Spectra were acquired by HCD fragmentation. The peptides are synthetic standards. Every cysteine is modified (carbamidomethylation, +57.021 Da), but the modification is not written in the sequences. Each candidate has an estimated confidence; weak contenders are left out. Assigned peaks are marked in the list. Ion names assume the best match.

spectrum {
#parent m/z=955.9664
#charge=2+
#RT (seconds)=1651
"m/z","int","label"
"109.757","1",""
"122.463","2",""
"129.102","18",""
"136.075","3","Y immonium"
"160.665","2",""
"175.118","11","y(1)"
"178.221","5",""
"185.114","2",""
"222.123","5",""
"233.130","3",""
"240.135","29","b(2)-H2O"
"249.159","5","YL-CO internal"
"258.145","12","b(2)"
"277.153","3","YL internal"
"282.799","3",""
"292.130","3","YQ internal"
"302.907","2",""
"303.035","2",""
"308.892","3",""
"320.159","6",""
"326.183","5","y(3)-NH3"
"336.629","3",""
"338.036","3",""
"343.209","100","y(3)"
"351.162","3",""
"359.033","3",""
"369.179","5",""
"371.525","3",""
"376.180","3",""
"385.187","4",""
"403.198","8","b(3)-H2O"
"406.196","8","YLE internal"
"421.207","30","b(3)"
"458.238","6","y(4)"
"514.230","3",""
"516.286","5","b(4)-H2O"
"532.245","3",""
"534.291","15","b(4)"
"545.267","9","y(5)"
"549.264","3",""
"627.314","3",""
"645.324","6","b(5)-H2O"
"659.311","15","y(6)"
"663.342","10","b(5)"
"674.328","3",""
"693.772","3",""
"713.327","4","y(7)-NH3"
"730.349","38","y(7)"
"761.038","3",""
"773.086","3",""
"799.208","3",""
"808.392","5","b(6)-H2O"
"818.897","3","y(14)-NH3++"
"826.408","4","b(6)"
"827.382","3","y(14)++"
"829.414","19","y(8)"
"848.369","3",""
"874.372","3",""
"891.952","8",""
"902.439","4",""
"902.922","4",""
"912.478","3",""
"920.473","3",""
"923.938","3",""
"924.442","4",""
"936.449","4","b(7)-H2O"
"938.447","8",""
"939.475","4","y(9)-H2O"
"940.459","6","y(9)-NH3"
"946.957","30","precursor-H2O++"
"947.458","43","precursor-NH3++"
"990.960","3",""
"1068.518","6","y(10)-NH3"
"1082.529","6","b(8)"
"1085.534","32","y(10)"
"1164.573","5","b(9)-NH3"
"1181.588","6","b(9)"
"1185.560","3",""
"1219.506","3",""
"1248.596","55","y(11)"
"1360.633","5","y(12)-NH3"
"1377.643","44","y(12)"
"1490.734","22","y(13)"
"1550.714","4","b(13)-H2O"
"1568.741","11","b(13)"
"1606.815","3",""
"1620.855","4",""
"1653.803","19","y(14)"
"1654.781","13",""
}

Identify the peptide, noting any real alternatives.
EKYLEYQQVANSDPAR
Posterior probability: 0.99

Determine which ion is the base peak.
That peak, m/z 343.209, is y(3): the last 3 residues (PAR), charge 1+.

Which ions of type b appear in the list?
b2, b3, b4, b5, b6, b8, b9 and b13.

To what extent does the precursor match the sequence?
Expected m/z 955.9658; deviation +0.6 ppm.

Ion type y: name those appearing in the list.
y1, y3, y4, y5, y6, y7, y8, y10, y11, y12, y13 and y14.